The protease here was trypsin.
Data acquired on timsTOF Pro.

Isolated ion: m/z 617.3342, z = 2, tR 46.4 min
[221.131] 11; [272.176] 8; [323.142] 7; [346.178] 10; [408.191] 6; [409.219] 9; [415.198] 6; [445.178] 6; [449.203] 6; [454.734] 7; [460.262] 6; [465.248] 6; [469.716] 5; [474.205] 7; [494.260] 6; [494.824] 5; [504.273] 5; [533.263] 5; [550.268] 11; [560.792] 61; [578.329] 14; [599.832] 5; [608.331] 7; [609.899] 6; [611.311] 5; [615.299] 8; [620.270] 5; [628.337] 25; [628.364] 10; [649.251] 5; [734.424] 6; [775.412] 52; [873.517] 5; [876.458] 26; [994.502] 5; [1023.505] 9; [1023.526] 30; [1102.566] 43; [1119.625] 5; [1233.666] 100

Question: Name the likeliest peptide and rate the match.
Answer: LPFTFGPEGLR (99%)

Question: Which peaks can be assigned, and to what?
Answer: 628.337 [y(6)+]; 775.412 [y(7)+ +F]; 876.458 [y(8)+ +T]; 1023.526 [y(9)+ +F]; 560.792 [y(10)++ +P]; 611.311 [y(6)-NH3+]; 1102.566 [y(10)-H2O+]; 608.331 [precursor-H2O++]; 1233.666 [precursor+]; 346.178 [int(PFT)]; 550.268 [int(PFTFG)]

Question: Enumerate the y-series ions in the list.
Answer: y6, y7, y8, y9 and y10.

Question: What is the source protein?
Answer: DctA-YdbH superfamily protein (CCNA_03665, A0A0H3CCS4), residues 916 to 926.